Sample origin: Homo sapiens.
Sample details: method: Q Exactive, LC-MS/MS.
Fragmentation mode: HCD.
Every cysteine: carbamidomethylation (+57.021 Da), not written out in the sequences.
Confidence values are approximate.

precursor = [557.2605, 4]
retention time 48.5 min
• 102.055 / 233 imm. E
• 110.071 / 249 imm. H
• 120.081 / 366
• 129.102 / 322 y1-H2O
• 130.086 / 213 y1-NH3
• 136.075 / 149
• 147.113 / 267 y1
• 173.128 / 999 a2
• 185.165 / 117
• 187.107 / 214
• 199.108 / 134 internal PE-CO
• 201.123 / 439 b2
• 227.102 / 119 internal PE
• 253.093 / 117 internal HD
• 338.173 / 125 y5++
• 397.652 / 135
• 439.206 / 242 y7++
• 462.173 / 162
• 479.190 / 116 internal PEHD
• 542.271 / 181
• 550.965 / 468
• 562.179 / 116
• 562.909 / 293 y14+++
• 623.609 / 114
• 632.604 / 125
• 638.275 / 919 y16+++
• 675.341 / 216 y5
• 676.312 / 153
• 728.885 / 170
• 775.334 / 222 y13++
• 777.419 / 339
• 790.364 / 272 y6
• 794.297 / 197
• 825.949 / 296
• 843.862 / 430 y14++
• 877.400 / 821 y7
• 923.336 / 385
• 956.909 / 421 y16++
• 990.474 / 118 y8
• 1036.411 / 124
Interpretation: ISIPEHDEADEISDENREK, probability 0.99
Molecular formula: C91H144N26O39
Monoisotopic mass: 2225.0084 Da
Matched intensity: 66%
Backbone bonds with an ion: 9 of 18
Protein's organism: Homo sapiens
Stretches of unproven order: I1-S2, P4-E5, D7-E11, E15-E18